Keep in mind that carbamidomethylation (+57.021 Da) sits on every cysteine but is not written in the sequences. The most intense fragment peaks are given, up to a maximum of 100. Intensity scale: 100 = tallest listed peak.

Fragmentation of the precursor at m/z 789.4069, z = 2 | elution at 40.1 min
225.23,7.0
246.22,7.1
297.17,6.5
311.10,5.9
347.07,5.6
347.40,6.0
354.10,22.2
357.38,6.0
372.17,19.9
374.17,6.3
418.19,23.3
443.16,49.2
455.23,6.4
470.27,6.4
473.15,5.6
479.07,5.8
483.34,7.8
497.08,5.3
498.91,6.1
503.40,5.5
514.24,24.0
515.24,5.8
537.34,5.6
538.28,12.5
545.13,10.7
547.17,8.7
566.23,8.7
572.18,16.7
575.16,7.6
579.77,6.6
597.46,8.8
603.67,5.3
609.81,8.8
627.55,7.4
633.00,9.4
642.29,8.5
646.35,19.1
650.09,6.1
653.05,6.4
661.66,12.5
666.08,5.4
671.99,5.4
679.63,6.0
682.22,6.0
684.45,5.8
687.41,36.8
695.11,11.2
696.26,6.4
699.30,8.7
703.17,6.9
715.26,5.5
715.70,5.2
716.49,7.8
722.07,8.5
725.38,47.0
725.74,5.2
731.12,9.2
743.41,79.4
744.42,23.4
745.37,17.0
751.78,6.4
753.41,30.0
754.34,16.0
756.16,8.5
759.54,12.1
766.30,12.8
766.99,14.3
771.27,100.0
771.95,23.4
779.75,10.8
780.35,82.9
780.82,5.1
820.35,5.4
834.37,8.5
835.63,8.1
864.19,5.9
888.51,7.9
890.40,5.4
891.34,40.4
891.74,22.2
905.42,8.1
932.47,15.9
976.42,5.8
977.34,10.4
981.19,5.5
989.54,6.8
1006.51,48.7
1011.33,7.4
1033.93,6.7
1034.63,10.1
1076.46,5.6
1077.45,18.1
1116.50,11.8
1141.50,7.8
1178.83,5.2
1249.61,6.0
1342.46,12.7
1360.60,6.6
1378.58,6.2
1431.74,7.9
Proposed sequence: AKEATADGPYAATLAK
Estimated confidence: near certain, 99%
PTMs: none | Elemental formula: C69H112N18O24 | Monoisotopic mass: 1576.8097 Da | Mass error: -6.6 ppm | Cleavages seen: 8 of 15 | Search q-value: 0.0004 | Protein match: 60S ribosomal protein L13a (AB1Y20_004092, A0AB34J6X0) | Organism: Prymnesium parvum | Order taken from the database: A1-K2, A4-T5, P9-A11, A12-A15
Peak annotations: 503.40 (y5), 834.37 (y8), 891.34 (y9), 1006.51 (y10), 1077.45 (y11), 1249.61 (y13), 1378.58 (y14), 572.18 (b6), 687.41 (b7), 538.28 (b11^2+), 1431.74 (b15), 989.54 (y10-17), 311.10 (b3-18), 483.34 (b5-18), 372.17 (a4), 473.15 (a5), 976.42 (a10), 780.35 (p-18^2+)

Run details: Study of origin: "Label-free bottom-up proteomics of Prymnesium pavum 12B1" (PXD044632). Organism(s): Prymnesium parvum. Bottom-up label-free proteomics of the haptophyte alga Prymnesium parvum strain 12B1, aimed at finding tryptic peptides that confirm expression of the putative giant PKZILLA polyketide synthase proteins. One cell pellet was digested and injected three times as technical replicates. Recorded for this sample: strain: 12B1; material: lyophilized cell pellet; extract: tryptic peptides (urea/SDS lysate). Enzymatic digestion was performed using trypsin. Spectra from Orbitrap Fusion, fragmentation method CID. Fragment tolerance: 0.5 m/z.